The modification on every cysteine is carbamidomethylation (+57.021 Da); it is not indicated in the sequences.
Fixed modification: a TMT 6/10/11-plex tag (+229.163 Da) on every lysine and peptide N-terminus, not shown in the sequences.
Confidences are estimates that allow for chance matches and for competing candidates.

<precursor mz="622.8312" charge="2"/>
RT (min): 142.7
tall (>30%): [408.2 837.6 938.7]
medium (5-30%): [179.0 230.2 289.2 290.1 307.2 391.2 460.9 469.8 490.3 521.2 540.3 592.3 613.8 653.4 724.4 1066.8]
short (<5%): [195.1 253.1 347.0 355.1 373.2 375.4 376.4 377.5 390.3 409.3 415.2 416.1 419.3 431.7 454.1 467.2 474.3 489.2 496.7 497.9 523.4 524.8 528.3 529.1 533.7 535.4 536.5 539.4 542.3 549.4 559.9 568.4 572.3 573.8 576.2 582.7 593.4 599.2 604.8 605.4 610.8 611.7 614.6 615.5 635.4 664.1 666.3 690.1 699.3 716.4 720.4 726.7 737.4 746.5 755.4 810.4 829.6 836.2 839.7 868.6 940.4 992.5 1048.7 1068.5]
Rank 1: FLYAITQC
ID confidence: almost certain
Other candidates: none
Mods: only the fixed ones | Chemical formula: C55[13C]4H90N11[15N]O15S | Precursor error: +0.4 ppm | Bonds covered: 6 of 7 | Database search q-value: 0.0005 | Species: Paratrimastix pyriformis | Termini: one end was not made by the enzyme | Order taken from the database: F1-L2
Interpreted peaks: [(837.6, "b5"), (408.2, "y3"), (938.7, "b6"), (1066.8, "b7"), (613.8, "parent-H2O++"), (724.4, "b4"), (307.2, "y2"), (521.2, "y4"), (653.4, "b3"), (592.3, "y5"), (391.2, "y3-NH3"), (179.0, "y1"), (289.2, "y2-H2O"), (490.3, "b2"), (737.4, "y6-H2O"), (1048.7, "b7-H2O"), (409.3, "y3 13C"), (593.4, "y5 13C")]

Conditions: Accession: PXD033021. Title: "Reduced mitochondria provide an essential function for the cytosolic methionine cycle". Species: Paratrimastix pyriformis. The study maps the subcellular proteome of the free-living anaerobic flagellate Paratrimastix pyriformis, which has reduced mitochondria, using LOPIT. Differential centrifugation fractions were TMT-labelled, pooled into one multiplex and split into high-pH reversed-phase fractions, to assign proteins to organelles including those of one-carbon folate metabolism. Sample conditions: material: cells; tmt channels: differential centrifugation subcellular fractions (LOPIT). Peptides were produced with trypsin as the protease. Instrument: Orbitrap Fusion, CID. Fragments were measured at unit resolution, so match them within 0.5 m/z.